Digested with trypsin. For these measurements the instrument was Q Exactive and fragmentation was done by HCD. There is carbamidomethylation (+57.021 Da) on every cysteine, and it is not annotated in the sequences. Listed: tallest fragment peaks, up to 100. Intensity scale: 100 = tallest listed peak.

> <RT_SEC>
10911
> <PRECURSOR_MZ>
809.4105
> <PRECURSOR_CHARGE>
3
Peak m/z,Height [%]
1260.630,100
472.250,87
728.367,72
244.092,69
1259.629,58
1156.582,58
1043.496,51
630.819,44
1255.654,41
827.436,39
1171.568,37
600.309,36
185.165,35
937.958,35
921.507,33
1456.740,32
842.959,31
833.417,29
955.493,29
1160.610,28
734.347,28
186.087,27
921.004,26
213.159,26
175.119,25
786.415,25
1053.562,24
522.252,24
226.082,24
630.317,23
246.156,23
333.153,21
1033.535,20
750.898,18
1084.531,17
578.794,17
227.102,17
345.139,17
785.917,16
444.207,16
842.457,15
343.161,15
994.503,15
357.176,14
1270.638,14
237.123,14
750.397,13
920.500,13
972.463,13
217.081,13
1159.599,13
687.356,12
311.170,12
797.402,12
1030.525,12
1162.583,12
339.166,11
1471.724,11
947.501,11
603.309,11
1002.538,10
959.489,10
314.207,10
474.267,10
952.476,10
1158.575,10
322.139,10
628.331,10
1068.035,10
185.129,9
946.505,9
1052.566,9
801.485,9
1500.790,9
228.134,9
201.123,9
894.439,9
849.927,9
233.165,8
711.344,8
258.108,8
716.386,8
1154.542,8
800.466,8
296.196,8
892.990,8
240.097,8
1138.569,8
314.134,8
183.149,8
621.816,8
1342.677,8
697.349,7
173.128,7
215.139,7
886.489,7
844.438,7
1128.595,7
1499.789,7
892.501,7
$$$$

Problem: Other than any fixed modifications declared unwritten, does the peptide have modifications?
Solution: Nope.

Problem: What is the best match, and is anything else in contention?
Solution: EITDRDLEAIVSEQVQQPEAR (confidence 99%)

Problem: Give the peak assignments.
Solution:
175.119,y1
215.139,a2
246.156,y2
339.166,internal-EQV-H2O
345.139,internal-SEQ
357.176,internal-EQV
444.207,internal-VSEQ
472.250,y4
522.252,b9++
578.794,b10++
600.309,y5
628.331,b11++
711.344,y6-NH3
728.367,y6
827.436,y7
849.927,b15++
955.493,y8
972.463,b8
1043.496,b9
1084.531,y9
1138.569,b10-H2O
1154.542,y10-NH3
1156.582,b10
1171.568,y10
1255.654,b11
1270.638,y11
1342.677,b12
1471.724,b13

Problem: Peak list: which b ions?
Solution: b8, b9, b10, b11, b12, b13 and b15.

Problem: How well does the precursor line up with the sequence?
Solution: Calculated m/z 809.4101 implies an error of +0.5 ppm.

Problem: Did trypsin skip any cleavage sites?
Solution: Missed cleavage count: 1; located after R5.

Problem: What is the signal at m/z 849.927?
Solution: Assignment for m/z 849.927: b15++, i.e. the first 15 residues (EITDRDLEAIVSEQV), charge 2+.